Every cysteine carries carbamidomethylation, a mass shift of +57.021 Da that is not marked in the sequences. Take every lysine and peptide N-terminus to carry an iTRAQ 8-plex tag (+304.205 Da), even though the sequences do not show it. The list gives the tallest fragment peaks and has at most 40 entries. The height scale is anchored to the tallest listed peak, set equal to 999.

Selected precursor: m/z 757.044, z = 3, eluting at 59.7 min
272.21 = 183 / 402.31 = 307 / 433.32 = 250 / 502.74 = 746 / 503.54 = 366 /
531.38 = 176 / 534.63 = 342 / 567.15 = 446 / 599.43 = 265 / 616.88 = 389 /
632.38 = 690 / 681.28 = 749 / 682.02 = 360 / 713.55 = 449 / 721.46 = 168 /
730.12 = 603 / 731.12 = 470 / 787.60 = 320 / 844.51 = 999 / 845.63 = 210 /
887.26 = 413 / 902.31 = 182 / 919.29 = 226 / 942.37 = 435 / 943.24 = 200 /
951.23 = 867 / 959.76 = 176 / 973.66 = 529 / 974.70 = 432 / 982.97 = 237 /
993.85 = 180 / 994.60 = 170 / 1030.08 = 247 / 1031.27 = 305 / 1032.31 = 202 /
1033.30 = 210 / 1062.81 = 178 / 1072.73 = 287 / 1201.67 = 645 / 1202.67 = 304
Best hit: QCGRM[+15.9949]DEVEVLTENLR
Chance of being right: 0.99
Alternative assignments: none in contention
Formula: C85[13C]7H157N28[15N]O33S2; Share of listed intensity explained: 36%; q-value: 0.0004
Ion assignments:
y7+: 844.51
y5+: 632.38
y10+: 1201.67
y8+: 973.66
b9++: 713.55
y3+: 402.31
y10+ 13C: 1202.67
y9+: 1072.73
b7++: 599.43
b1+: 433.32
y15++: 919.29
y7+ 13C: 845.63
y4+: 531.38

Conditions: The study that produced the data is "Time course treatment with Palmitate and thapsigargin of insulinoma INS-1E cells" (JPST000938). Sampled organism(s): Rattus rattus. Sample conditions: material: INS-1E insulinoma cells; strain: INS-1E. For digestion, trypsin was used. Fragmentation was carried out by CID, with LTQ Orbitrap Velos as the instrument. MS2 resolution: low (0.5 m/z tolerance).